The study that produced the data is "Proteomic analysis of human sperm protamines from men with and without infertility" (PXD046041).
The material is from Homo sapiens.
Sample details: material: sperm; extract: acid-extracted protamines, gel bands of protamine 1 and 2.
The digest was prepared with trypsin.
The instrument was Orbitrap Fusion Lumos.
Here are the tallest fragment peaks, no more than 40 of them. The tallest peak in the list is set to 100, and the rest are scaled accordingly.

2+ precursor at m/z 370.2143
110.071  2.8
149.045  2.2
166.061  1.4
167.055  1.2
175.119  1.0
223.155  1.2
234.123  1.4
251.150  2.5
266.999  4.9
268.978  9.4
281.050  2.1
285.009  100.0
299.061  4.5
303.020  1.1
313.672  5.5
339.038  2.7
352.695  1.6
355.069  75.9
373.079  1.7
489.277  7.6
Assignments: y1 (175.119), y5 (489.277), y6^2 (313.672), b2 (251.150), a2 (223.155), Imm-H (110.071)
Putative peptide: LHGLSGR, 90%
Formula: C31H54N12O9; Calculated monoisotopic mass: 738.4137 Da; Bond coverage: 3 of 6; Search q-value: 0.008; From protein: Protein MENT (MENT, Q9BUN1); Protein positions: 226-232; Protein's organism: Homo sapiens; Precursor neutral mass: 738.414 Da